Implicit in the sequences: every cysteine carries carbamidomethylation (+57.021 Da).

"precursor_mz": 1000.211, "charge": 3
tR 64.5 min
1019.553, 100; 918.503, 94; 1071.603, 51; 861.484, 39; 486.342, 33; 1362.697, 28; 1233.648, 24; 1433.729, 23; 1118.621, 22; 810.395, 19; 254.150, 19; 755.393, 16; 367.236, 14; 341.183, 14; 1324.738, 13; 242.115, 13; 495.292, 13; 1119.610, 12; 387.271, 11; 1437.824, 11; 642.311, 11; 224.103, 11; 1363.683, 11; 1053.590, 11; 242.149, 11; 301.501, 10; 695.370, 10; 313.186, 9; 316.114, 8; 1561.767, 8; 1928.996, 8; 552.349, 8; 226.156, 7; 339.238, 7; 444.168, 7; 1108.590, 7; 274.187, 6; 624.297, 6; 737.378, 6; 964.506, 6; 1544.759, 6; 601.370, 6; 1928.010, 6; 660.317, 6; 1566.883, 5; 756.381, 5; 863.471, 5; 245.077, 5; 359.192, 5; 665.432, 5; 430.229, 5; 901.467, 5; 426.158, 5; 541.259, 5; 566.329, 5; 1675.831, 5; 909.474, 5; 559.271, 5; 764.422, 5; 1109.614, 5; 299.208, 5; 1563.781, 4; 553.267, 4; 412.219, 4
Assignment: ASTVAETIGKIPGVIQAEDVTGPYDVIVR (confidence 99%)
Molecular formula: C133H220N34O44 | Monoisotopic mass: 2997.6023 Da | Intensity explained: 80% | Bond coverage: 19 of 28 | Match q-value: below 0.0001 | Precursor neutral mass: 2997.611 Da
Assigned peaks:
1019.553, 100 y9; 918.503, 94 y8; 1071.603, 51 b11; 861.484, 39 y7; 486.342, 33 y4; 1362.697, 28 y12; 1233.648, 24 y11; 1433.729, 23 y13; 1118.621, 22 y10; 810.395, 19 unknown; 254.150, 19 int(PGV); 755.393, 16 b8-H2O; 367.236, 14 int(IPGV); 341.183, 14 b4-H2O; 1324.738, 13 b14; 242.115, 13 b3-H2O; 495.292, 13 int(PGVIQ); 1119.610, 12 unknown; 387.271, 11 y3; 1437.824, 11 b15; 642.311, 11 b7-H2O; 224.103, 11 unknown; 1363.683, 11 unknown; 1053.590, 11 b11-H2O; 242.149, 11 int(IQ); 301.501, 10 unknown; 695.370, 10 unknown; 313.186, 9 int(IQA); 316.114, 8 int(AED); 1561.767, 8 y14; 1928.996, 8 unknown; 552.349, 8 unknown; 226.156, 7 unknown; 339.238, 7 int(KIP); 444.168, 7 unknown; 1108.590, 7 unknown; 274.187, 6 y2; 624.297, 6 unknown; 737.378, 6 unknown; 964.506, 6 y18(2+); 1544.759, 6 y14-NH3; 601.370, 6 y5; 1928.010, 6 y18; 660.317, 6 b7; 1566.883, 5 unknown; 756.381, 5 unknown; 863.471, 5 unknown; 245.077, 5 int(ED); 359.192, 5 b4; 665.432, 5 unknown; 430.229, 5 b5; 901.467, 5 y8-NH3; 426.158, 5 unknown; 541.259, 5 b6-H2O; 566.329, 5 int(PGVIQA); 1675.831, 5 unknown; 909.474, 5 unknown; 559.271, 5 b6; 764.422, 5 y6; 1109.614, 5 unknown; 299.208, 5 int(IGK); 1563.781, 4 unknown; 553.267, 4 unknown; 412.219, 4 b5-H2O

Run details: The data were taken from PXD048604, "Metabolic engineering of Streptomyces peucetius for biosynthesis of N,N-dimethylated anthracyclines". This sample is of Streptomyces peucetius subsp. caesius origin. The sample was digested using trypsin. MS2 spectra: HCD, acquired on Q Exactive HF.